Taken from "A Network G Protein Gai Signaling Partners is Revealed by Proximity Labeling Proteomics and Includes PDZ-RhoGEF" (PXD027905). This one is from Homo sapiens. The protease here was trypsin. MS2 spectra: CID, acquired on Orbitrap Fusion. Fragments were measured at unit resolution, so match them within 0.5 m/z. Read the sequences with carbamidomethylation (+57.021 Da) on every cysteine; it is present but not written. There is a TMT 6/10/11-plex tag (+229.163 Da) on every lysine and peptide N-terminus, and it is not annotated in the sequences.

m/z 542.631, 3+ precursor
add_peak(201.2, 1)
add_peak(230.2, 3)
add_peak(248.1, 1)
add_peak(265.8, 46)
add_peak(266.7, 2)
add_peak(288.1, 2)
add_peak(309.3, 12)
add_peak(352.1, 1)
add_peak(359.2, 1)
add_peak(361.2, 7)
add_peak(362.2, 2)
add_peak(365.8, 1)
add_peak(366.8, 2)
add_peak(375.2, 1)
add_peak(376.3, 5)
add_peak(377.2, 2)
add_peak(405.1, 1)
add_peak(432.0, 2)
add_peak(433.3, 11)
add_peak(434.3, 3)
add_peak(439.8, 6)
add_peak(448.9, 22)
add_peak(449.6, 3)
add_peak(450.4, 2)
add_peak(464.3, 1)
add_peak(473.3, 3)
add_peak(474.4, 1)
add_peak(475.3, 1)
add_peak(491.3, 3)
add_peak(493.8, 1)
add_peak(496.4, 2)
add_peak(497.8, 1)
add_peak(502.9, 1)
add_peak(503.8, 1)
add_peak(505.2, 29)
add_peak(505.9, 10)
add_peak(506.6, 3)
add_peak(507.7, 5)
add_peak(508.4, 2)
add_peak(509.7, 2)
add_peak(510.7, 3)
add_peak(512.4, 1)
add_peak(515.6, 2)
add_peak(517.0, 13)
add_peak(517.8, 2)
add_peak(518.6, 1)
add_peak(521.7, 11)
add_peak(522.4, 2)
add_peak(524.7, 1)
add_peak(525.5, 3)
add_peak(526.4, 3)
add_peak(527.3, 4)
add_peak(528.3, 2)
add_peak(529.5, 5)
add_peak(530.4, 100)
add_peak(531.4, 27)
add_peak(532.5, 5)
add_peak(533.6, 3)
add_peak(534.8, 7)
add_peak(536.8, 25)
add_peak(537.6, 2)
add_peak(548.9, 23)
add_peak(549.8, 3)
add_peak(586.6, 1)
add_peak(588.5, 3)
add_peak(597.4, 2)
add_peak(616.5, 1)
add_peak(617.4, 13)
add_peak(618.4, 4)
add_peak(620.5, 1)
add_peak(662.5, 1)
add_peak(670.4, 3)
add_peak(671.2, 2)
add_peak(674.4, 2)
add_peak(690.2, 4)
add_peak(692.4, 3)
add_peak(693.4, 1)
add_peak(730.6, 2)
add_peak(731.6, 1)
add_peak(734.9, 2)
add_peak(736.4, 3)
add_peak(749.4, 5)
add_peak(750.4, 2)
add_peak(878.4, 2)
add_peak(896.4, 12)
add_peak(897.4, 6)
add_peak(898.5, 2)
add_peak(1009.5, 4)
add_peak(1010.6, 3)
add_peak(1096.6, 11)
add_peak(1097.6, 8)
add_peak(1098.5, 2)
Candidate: MPSFGM[Oxidation]LSPGK (high, 99%)
Modified residues: oxidation on M6; Formula: C67[13C]8H122N14[15N]2O19S2; Intensity explained: 69%; Bond coverage: 8 of 10; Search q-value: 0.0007; Protein: Protein AHNAK2 (AHNAK2, Q8IVF2); Organism: Homo sapiens; Measured neutral mass: 1624.871 Da; Residues the ladder does not order: P2-F4
Ions assigned: y1 (376.3), y2 (433.3), y3 (530.4), y3++ (265.8), y4 (617.4), y4++ (309.3), b1 (361.2), b4 (692.4), b5 (749.4), b6 (896.4), b6++ (448.9), b7 (1009.5), b7++ (505.2), b8 (1096.6), b8++ (548.9), b9++ (597.4), b3-H2O (527.3), prec-H2O+++ (536.8), b1 M+1 (362.2), y1 M+1 (377.2), y2 M+1 (434.3), y3 M+1 (531.4), y4 M+1 (618.4), b4 M+1 (693.4), b5 M+1 (750.4), b6 M+1 (897.4), b7 M+1 (1010.6), b8 M+1 (1097.6)